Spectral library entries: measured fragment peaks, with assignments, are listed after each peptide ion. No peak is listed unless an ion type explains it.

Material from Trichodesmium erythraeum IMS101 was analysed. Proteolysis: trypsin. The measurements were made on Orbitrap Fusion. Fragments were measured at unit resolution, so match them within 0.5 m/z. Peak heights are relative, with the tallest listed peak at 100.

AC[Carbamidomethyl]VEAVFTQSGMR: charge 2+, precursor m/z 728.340
(826.42,100) = y7;
(1125.48,64) = y10;
(996.46,58) = y9;
(232.04,57) = b2;
(925.41,49) = y8;
(1224.55,41) = y11;
(1126.54,33) = y10 13C;
(827.35,33) = y7 13C;
(679.29,29) = y6;
(926.43,23) = y8 13C;
(997.46,22) = y9 13C;
(1225.58,22) = y11 13C;
(331.15,18) = b3;
(460.17,15) = b4;
(204.11,11) = a2;
(578.33,10) = y5;
(175.12,9) = y1;
(450.20,7) = y4;
(433.19,7) = y4-NH3;
(680.32,7) = y6 13C;
(1107.46,7) = y10-H2O;
(777.46,7) = b7;
(531.21,6) = b5;
(809.28,6) = y7-NH3;
(442.19,5) = b4-H2O;
(560.29,4) = y5-H2O;
(363.17,4) = y3
Match confidence: 99%

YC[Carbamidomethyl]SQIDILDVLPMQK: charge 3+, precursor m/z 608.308
(503.23,100) = y4;
(616.34,47) = y5;
(136.12,39) = imm Y;
(767.25,27) = b6;
(504.25,24) = y4 13C;
(830.44,22) = y7 or y14 2+;
(539.16,21) = b4;
(258.14,18) = y2-NH3;
(275.14,18) = y2;
(768.22,16) = b6 13C;
(715.30,15) = y6;
(257.14,12) = y2-H2O;
(652.27,10) = b5;
(598.31,10) = y5-H2O
Match confidence: 99%

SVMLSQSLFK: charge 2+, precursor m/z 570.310
(159.05,100) = a2;
(709.35,73) = y6;
(953.51,50) = y8;
(187.03,50) = b2;
(822.53,41) = y7;
(710.41,29) = y6 13C;
(494.21,25) = y4;
(954.38,19) = y8 13C;
(147.06,19) = y1;
(413.17,16) = b4-H2O;
(823.50,16) = y7 13C;
(431.33,13) = b4;
(407.15,13) = y3;
(318.09,13) = b3;
(294.14,12) = y2
Match confidence: 99%